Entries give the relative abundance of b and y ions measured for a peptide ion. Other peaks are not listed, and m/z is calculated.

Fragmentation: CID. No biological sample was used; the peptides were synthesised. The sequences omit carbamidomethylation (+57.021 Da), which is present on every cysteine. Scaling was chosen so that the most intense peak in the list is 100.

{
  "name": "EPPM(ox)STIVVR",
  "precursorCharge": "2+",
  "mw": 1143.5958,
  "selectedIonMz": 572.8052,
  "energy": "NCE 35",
  "mzs": [175.119, 227.103, 274.187, 294.197, 324.155, 337.713, 373.256, 411.231, 459.758, 471.191, 486.340, 508.284, 558.223, 587.388, 659.271, 674.420, 772.355, 821.455, 871.423, 918.508, 970.491, 1015.560],
  "intensities": [16.8, 0.9, 22.0, 0.1, 0.1, 0.1, 30.3, 0.1, 100.0, 0.4, 16.3, 2.3, 0.7, 5.3, 0.1, 10.4, 0.1, 1.3, 3.1, 6.8, 0.9, 0.3],
  "ann": ["y(1)", "b(2)", "y(2)", "y(5)²⁺", "b(3)", "y(6)²⁺", "y(3)", "y(7)²⁺", "y(8)²⁺", "b(4)", "y(4)", "y(9)²⁺", "b(5)", "y(5)", "b(6)", "y(6)", "b(7)", "y(7)", "b(8)", "y(8)", "b(9)", "y(9)"]
}

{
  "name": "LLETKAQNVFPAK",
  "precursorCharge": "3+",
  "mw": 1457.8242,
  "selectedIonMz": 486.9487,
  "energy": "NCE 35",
  "mzs": [147.113, 158.105, 218.150, 227.175, 231.639, 281.173, 293.184, 315.203, 338.195, 356.218, 392.732, 402.224, 449.753, 457.266, 462.271, 499.287, 501.790, 552.314, 561.340, 572.822, 585.361, 616.835, 621.348, 656.867, 673.377, 675.382, 784.456, 803.441, 874.478, 898.499, 997.568, 1002.573, 1103.621, 1144.636],
  "intensities": [0.1, 0.1, 0.1, 9.6, 0.1, 0.1, 0.2, 0.8, 0.1, 1.0, 0.3, 0.1, 1.1, 0.2, 2.2, 0.5, 1.2, 5.7, 0.3, 0.1, 0.2, 100.0, 0.1, 0.3, 10.9, 0.7, 0.1, 0.1, 0.3, 0.1, 0.1, 0.1, 0.1, 0.1],
  "ann": ["y(1)", "y(3)²⁺", "y(2)", "b(2)", "y(4)²⁺", "y(5)²⁺", "b(5)²⁺", "y(3)", "y(6)²⁺", "b(3)", "b(7)²⁺", "y(7)²⁺", "b(8)²⁺", "b(4)", "y(4)", "b(9)²⁺", "y(9)²⁺", "y(10)²⁺", "y(5)", "b(10)²⁺", "b(5)", "y(11)²⁺", "b(11)²⁺", "b(12)²⁺", "y(12)²⁺", "y(6)", "b(7)", "y(7)", "y(8)", "b(8)", "b(9)", "y(9)", "y(10)", "b(10)"]
}

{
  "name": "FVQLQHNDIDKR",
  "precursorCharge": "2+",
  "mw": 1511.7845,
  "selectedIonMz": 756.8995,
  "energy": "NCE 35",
  "mzs": [247.144, 303.214, 375.203, 377.206, 418.241, 434.227, 449.230, 488.287, 513.260, 531.325, 548.283, 569.802, 616.345, 633.831, 646.352, 683.365, 760.395, 867.447, 897.454, 982.474, 1025.512, 1095.558, 1138.596, 1210.585, 1266.655, 1338.680, 1365.723],
  "intensities": [2.2, 64.5, 15.8, 0.5, 3.9, 0.3, 1.0, 5.5, 2.2, 16.4, 0.3, 9.5, 9.8, 14.2, 8.0, 7.4, 1.0, 5.9, 48.5, 19.9, 20.0, 8.8, 16.8, 100.0, 4.5, 12.1, 0.3],
  "ann": ["b(2)", "y(2)", "b(3)", "b(6)²⁺", "y(3)", "b(7)²⁺", "y(7)²⁺", "b(4)", "y(8)²⁺", "y(4)", "b(9)²⁺", "y(9)²⁺", "b(5)", "y(10)²⁺", "y(5)", "y(11)²⁺", "y(6)", "b(7)", "y(7)", "b(8)", "y(8)", "b(9)", "y(9)", "b(10)", "y(10)", "b(11)", "y(11)"]
}

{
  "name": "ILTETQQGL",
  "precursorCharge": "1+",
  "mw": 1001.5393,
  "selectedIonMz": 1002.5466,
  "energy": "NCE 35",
  "mzs": [317.182, 328.223, 445.241, 457.266, 546.288, 558.313, 675.331, 686.372, 776.378, 814.430, 871.452, 889.463],
  "intensities": [3.4, 0.5, 9.5, 3.5, 17.1, 10.7, 5.9, 41.0, 35.7, 100.0, 54.2, 21.7],
  "ann": ["y(3)", "b(3)", "y(4)", "b(4)", "y(5)", "b(5)", "y(6)", "b(6)", "y(7)", "b(7)", "b(8)", "y(8)"]
}

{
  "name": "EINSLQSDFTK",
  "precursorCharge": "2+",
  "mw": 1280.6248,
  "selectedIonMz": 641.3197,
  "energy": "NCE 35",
  "mzs": [243.134, 248.160, 299.148, 357.177, 363.177, 395.229, 419.719, 444.209, 463.235, 510.256, 520.256, 557.293, 576.798, 597.288, 685.352, 725.346, 772.384, 838.430, 887.411, 925.463, 1034.479, 1039.505, 1135.527, 1152.589],
  "intensities": [4.5, 5.5, 0.1, 2.6, 0.3, 8.6, 0.6, 3.8, 0.6, 15.3, 22.2, 10.7, 0.9, 74.7, 7.1, 100.0, 3.4, 24.8, 2.3, 22.6, 2.9, 39.1, 3.9, 0.1],
  "ann": ["b(2)", "y(2)", "y(5)²⁺", "b(3)", "y(6)²⁺", "y(3)", "y(7)²⁺", "b(4)", "y(8)²⁺", "y(4)", "y(9)²⁺", "b(5)", "y(10)²⁺", "y(5)", "b(6)", "y(6)", "b(7)", "y(7)", "b(8)", "y(8)", "b(9)", "y(9)", "b(10)", "y(10)"]
}

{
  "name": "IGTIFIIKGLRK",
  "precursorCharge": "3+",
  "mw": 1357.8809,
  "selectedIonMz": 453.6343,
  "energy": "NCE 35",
  "mzs": [147.113, 171.113, 237.163, 272.160, 301.211, 303.214, 357.753, 385.245, 414.295, 416.298, 472.302, 473.319, 487.829, 532.313, 544.371, 594.895, 601.414, 606.895, 623.406, 645.397, 714.498, 758.481, 827.583, 886.576, 943.598, 974.651, 1056.682],
  "intensities": [1.3, 7.2, 2.3, 2.2, 2.4, 0.4, 3.0, 2.9, 3.3, 3.7, 0.5, 8.2, 19.1, 1.0, 23.0, 88.1, 2.3, 9.1, 100.0, 1.8, 0.5, 0.5, 0.1, 0.2, 0.1, 0.1, 0.1],
  "ann": ["y(1)", "b(2)", "y(4)²⁺", "b(3)", "y(5)²⁺", "y(2)", "y(6)²⁺", "b(4)", "y(7)²⁺", "y(3)", "b(9)²⁺", "y(4)", "y(8)²⁺", "b(5)", "y(9)²⁺", "y(10)²⁺", "y(5)", "b(11)²⁺", "y(11)²⁺", "b(6)", "y(6)", "b(7)", "y(7)", "b(8)", "b(9)", "y(8)", "b(10)"]
}

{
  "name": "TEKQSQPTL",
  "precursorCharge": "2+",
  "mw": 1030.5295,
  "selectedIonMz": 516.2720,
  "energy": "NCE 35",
  "mzs": [231.098, 233.150, 330.202, 351.674, 359.193, 400.201, 401.227, 450.725, 458.261, 465.748, 487.251, 545.293, 574.283, 673.352, 702.342, 799.394, 801.446, 900.442, 930.489],
  "intensities": [8.8, 3.8, 96.2, 0.4, 0.9, 1.8, 0.3, 27.4, 5.6, 0.2, 3.6, 1.1, 5.6, 2.5, 100.0, 0.8, 23.3, 1.3, 0.3],
  "ann": ["b(2)", "y(2)", "y(3)", "b(6)²⁺", "b(3)", "b(7)²⁺", "y(7)²⁺", "b(8)²⁺", "y(4)", "y(8)²⁺", "b(4)", "y(5)", "b(5)", "y(6)", "b(6)", "b(7)", "y(7)", "b(8)", "y(8)"]
}

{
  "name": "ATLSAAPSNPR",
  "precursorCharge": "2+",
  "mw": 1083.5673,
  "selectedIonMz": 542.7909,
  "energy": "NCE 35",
  "mzs": [173.092, 175.119, 272.172, 285.653, 286.176, 321.172, 356.690, 373.208, 386.215, 400.206, 444.245, 456.749, 473.247, 507.272, 515.282, 570.299, 612.335, 641.337, 699.367, 712.374, 799.406, 813.410, 910.463, 912.490, 1013.537],
  "intensities": [0.7, 0.5, 6.2, 0.4, 1.2, 0.1, 0.6, 5.3, 1.4, 0.5, 13.9, 18.7, 1.3, 0.9, 37.7, 100.0, 0.7, 53.1, 0.8, 14.7, 15.4, 5.2, 0.2, 1.7, 0.1],
  "ann": ["b(2)", "y(1)", "y(2)", "y(5)²⁺", "b(3)", "y(6)²⁺", "y(7)²⁺", "b(4)", "y(3)", "y(8)²⁺", "b(5)", "y(9)²⁺", "y(4)", "y(10)²⁺", "b(6)", "y(5)", "b(7)", "y(6)", "b(8)", "y(7)", "y(8)", "b(9)", "b(10)", "y(9)", "y(10)"]
}